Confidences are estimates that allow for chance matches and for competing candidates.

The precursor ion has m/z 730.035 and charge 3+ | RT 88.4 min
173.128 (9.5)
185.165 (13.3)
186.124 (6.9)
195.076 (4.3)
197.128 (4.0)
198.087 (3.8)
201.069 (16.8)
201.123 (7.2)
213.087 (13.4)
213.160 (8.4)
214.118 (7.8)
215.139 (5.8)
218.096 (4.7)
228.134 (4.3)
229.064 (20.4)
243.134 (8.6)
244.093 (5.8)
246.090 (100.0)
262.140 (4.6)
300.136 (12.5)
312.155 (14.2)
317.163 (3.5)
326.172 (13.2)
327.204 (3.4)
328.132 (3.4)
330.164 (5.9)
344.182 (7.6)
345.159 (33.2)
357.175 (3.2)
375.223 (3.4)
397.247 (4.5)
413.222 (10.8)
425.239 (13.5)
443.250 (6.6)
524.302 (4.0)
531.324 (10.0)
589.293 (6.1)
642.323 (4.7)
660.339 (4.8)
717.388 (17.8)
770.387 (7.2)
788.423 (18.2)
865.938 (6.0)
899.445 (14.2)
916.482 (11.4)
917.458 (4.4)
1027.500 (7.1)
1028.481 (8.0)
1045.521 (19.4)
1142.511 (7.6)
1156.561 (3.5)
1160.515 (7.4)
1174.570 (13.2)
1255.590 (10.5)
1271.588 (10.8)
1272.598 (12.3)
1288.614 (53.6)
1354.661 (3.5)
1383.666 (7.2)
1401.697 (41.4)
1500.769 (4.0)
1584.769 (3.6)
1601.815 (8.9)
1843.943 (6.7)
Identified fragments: {"y2 +DK": 262.140, "y3 +I": 375.223, "y4 +R": 531.324, "y6 +GE": 717.388, "y7 +A": 788.423, "y8 +Q": 916.482, "y9 +E": 1045.521, "y10 +E": 1174.570, "y11 +N": 1288.614, "y12 +I": 1401.697, "y13 +V": 1500.769, "y14 +T": 1601.815, "y15++ +E": 865.938, "y16 +I": 1843.943, "b2 +MN": 246.090, "b3 +V": 345.159, "b11": 1272.598, "y10-H2O": 1156.561, "y11-NH3": 1271.588, "y14-NH3": 1584.769, "b2-NH3": 229.064, "b3-NH3": 328.132, "b11-NH3": 1255.590, "a2": 218.096, "a3": 317.163, "internal TV-CO": 173.128, "internal VI-CO": 185.165, "internal NV-CO": 186.124, "internal TV": 201.123, "internal VI": 213.160, "internal NV": 214.118, "internal IE-CO": 215.139, "internal IN": 228.134, "internal IE": 243.134, "internal NE": 244.093, "internal ETV-H2O": 312.155, "internal IET-H2O": 326.172, "internal NVI": 327.204, "internal ETV": 330.164, "internal IET": 344.182, "internal INE": 357.175, "internal VIET": 443.250}
Hits:
1. MNVIETVINEEQAGERIDK (prob. 0.99)
Elemental formula: C91H154N26O34S
Calculated mass: 2187.0841 Da
Share of listed intensity explained: 77%
Cleavages seen: 15 of 18
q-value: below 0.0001
From protein: Pseudouridine synthase (BG04_1177, A0A0B6AFP0)
Residues: 1-19
Species: Priestia megaterium
Order not fixed by the main ion series: M1-N2, G14-E15, D18-K19

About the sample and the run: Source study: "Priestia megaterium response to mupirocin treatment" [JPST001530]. Derived from Priestia megaterium NBRC 15308 = ATCC 14581. Sample conditions: strain: NBRC 15308 (ATCC 14581). Proteolysis was carried out with trypsin. Instrument: Q Exactive.